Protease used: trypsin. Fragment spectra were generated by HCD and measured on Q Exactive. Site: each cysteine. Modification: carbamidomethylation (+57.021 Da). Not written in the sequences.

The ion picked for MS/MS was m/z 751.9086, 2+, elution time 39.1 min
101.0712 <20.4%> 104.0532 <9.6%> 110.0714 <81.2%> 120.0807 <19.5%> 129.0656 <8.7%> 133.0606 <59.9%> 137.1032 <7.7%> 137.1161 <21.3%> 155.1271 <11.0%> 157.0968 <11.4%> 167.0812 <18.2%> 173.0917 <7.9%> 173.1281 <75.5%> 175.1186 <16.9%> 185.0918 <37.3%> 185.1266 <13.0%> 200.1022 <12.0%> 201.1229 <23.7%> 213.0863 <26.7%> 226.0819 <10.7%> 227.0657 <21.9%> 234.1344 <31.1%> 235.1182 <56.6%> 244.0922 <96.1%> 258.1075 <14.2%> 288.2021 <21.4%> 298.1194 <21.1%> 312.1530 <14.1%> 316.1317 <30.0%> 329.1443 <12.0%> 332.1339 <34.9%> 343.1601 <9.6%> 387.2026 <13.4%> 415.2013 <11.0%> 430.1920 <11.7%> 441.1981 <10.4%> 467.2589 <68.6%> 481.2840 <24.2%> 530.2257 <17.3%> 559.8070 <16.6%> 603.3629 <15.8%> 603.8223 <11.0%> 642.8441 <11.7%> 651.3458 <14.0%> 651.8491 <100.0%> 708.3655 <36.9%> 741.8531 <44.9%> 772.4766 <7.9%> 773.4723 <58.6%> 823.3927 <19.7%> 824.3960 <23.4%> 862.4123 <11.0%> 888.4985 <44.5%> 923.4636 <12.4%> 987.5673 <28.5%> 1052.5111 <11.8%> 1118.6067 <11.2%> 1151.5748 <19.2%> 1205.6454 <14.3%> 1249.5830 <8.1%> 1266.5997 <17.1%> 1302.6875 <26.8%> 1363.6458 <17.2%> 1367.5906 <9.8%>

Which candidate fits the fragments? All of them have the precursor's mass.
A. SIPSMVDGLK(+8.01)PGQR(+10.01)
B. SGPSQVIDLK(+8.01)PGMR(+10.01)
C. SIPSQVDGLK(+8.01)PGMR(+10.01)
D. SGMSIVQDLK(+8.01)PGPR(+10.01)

Answer: A, SIPSMVDGLK(+8.01)PGQR(+10.01). Matched b and y ions stand at 12 for A, 2 for B, 7 for C and 1 for D.

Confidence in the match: 99%
Peak assignments: y1 (185.1266), y4 (467.2589), y5 (603.3629), y7 (773.4723), y8 (888.4985), y9 (987.5673), y10 (1118.6067), y10++ (559.8070), y11 (1205.6454), y12 (1302.6875), y12++ (651.8491), b2 (201.1229), y12-H2O++ (642.8441), a2 (173.1281), internal PSM-H2O (298.1194), internal PSM (316.1317), internal PSMV (415.2013), internal PSMVD (530.2257), imm(Q) (101.0712), imm(M) (104.0532)